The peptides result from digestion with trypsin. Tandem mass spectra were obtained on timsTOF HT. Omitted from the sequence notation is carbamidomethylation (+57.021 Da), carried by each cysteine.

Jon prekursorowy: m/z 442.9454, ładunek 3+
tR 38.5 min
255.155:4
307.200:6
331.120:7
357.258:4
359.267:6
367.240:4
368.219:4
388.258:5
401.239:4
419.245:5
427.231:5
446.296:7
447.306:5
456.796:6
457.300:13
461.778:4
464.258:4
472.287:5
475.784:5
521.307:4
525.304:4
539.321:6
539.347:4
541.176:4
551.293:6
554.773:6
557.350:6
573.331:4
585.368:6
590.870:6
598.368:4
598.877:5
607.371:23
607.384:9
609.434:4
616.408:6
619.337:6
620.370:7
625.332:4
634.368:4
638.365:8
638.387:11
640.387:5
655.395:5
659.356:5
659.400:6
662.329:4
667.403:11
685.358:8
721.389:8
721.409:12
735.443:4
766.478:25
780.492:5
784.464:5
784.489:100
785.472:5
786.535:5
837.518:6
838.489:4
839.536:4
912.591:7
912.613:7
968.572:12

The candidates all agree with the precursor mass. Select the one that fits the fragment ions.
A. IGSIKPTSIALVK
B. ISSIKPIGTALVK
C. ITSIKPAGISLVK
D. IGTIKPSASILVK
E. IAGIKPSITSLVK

ITSIKPAGISLVK, choice C.

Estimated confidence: 0.98
Fragment ions:
y3+ 359.267
y4+ 446.296
y9++ 456.796
b10-H2O++ 475.784
int PAGISL 539.321
b12++ 590.870
y12-H2O++ 598.368
y12-NH3++ 598.877
y12++ 607.384
y6+ 616.408
y8-H2O+ 766.478
y8+ 784.489
y9+ 912.591
b10+ 968.572